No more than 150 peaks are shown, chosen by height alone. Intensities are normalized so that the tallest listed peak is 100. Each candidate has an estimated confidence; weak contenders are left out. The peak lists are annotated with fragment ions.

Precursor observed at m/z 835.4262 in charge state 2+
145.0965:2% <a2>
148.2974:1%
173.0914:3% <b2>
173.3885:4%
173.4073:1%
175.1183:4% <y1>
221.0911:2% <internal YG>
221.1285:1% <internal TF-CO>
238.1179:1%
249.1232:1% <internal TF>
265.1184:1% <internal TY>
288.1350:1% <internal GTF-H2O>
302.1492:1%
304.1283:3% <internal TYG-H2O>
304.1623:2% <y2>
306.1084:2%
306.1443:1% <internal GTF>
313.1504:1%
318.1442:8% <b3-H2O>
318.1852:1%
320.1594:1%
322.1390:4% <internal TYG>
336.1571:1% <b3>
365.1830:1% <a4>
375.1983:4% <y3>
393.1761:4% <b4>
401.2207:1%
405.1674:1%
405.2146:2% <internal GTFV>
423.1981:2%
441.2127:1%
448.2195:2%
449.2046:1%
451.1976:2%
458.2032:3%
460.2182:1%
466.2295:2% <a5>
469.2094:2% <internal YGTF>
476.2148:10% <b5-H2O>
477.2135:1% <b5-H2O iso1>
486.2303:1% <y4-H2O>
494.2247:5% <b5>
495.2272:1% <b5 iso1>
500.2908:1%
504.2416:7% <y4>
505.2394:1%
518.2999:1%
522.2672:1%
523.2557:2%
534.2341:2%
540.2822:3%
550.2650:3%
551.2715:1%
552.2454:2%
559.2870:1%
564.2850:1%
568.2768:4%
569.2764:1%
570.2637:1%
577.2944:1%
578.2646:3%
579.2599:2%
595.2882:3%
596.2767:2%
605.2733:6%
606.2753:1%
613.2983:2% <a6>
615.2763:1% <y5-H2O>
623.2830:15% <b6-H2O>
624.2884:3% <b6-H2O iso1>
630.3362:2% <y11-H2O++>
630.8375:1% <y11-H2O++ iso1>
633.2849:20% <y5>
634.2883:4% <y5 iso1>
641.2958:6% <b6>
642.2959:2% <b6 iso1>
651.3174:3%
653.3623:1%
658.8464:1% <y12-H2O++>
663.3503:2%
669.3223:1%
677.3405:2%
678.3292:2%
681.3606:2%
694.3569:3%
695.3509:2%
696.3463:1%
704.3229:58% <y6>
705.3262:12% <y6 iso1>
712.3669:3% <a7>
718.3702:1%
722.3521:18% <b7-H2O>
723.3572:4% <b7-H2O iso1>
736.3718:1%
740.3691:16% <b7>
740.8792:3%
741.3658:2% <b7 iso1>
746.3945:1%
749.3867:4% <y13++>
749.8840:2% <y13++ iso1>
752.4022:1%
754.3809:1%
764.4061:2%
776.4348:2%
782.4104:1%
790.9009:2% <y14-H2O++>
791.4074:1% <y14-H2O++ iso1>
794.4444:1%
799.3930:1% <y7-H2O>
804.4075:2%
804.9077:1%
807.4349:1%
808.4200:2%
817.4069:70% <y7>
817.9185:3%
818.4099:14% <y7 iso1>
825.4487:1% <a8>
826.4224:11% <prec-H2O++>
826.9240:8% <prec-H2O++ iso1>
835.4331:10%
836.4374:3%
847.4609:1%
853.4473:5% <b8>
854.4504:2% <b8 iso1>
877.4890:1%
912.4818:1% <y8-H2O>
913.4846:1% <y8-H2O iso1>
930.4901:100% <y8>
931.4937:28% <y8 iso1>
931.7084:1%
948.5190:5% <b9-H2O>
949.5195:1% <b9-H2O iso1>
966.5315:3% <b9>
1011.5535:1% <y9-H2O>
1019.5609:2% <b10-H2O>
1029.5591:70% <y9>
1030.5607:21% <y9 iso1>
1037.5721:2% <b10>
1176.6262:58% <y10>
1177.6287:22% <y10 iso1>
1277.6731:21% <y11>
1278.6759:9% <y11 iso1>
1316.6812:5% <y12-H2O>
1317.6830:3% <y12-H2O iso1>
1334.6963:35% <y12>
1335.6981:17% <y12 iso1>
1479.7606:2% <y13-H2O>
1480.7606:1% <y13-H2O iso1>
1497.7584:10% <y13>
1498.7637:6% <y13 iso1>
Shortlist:
1) ATYGTFVILAEEAER [99%]
Mods: none | Molecular formula: C75H116N18O25 | Calculated monoisotopic mass: 1668.8359 Da | Matched intensity: 86% | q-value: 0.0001 | Protein: Neutral endopeptidase (pepO, A0A0D8FS07) | Protein positions: 41-55 | Organism: Ferrimicrobium acidiphilum

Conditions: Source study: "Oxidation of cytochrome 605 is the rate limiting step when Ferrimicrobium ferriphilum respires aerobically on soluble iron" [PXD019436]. Organism(s): Ferrimicrobium acidiphilum DSM 19497. The study asks which respiratory proteins let the acidophilic actinobacterium Ferrimicrobium acidiphilum oxidise extracellular ferrous iron, combining in situ absorbance kinetics on intact cells with genomic and proteomic analysis. For the proteome, a single cell pellet was digested and fractionated offline into 12 fractions, each analysed by LC-MS/MS. The sample: run type: fraction series; strain: DSM 19497; material: cells; fraction: basic reverse phase fraction 09. The digesting enzyme was trypsin. MS2 spectra: HCD, acquired on Orbitrap Fusion.